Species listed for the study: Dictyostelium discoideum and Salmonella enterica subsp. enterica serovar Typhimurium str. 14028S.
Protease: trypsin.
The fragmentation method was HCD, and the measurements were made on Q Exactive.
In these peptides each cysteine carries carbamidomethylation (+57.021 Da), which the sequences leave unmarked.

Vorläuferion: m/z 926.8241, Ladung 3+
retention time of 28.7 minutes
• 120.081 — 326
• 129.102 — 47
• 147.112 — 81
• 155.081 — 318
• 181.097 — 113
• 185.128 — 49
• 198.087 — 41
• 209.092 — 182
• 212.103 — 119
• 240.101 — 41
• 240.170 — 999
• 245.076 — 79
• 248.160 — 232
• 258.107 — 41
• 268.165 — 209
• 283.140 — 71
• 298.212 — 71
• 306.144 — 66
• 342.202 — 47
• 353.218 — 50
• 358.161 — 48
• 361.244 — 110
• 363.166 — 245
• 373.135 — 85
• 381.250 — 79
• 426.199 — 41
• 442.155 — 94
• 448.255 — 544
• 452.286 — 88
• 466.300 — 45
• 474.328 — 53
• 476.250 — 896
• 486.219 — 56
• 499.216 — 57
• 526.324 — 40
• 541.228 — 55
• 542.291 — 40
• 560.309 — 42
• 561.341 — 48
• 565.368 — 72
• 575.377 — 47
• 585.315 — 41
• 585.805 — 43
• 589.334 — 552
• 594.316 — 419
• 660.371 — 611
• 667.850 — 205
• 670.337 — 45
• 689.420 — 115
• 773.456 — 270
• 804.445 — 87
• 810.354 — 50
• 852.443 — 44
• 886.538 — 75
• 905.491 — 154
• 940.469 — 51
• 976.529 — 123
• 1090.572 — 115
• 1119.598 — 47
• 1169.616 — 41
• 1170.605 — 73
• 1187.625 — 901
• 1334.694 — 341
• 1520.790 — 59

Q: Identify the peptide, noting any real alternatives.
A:
1. [Gln->pyro-Glu]-QPPGILALLDEQSVFPNATDNTLITK (99%)

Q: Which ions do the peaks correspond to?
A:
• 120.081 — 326 [imm F]
• 129.102 — 47 [y1-H2O+]
• 147.112 — 81 [y1+]
• 155.081 — 318 [internal PG]
• 181.097 — 113 [a2+]
• 185.128 — 49 [internal LA]
• 198.087 — 41 [n/a]
• 209.092 — 182 [b2+]
• 212.103 — 119 [internal PN]
• 240.101 — 41 [n/a]
• 240.170 — 999 [n/a]
• 245.076 — 79 [internal DE]
• 248.160 — 232 [y2+]
• 258.107 — 41 [internal EQ]
• 268.165 — 209 [internal PGI]
• 283.140 — 71 [internal PNA]
• 298.212 — 71 [internal ILA]
• 306.144 — 66 [b3+]
• 342.202 — 47 [internal LLD]
• 353.218 — 50 [n/a]
• 358.161 — 48 [internal LDE]
• 361.244 — 110 [y3+]
• 363.166 — 245 [b4+]
• 373.135 — 85 [internal DEQ]
• 381.250 — 79 [internal PGIL]
• 426.199 — 41 [n/a]
• 442.155 — 94 [n/a]
• 448.255 — 544 [a5+]
• 452.286 — 88 [internal PGILA]
• 466.300 — 45 [n/a]
• 474.328 — 53 [y4+]
• 476.250 — 896 [b5+]
• 486.219 — 56 [internal LDEQ]
• 499.216 — 57 [internal PNATD]
• 526.324 — 40 [n/a]
• 541.228 — 55 [n/a]
• 542.291 — 40 [n/a]
• 560.309 — 42 [n/a]
• 561.341 — 48 [a6+]
• 565.368 — 72 [internal PGILAL]
• 575.377 — 47 [y5+]
• 585.315 — 41 [y11-H2O++]
• 585.805 — 43 [y11-NH3++]
• 589.334 — 552 [b6+]
• 594.316 — 419 [y11++]
• 660.371 — 611 [b7+]
• 667.850 — 205 [y12++]
• 670.337 — 45 [n/a]
• 689.420 — 115 [y6+]
• 773.456 — 270 [b8+]
• 804.445 — 87 [y7+]
• 810.354 — 50 [n/a]
• 852.443 — 44 [n/a]
• 886.538 — 75 [b9+]
• 905.491 — 154 [y8+]
• 940.469 — 51 [n/a]
• 976.529 — 123 [y9+]
• 1090.572 — 115 [y10+]
• 1119.598 — 47 [n/a]
• 1169.616 — 41 [y11-H2O+]
• 1170.605 — 73 [y11-NH3+]
• 1187.625 — 901 [y11+]
• 1334.694 — 341 [y12+]
• 1520.790 — 59 [y14+]

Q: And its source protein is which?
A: Myosin-2 heavy chain (mhcA, P08799, Dictyostelium discoideum), residues 521 to 546.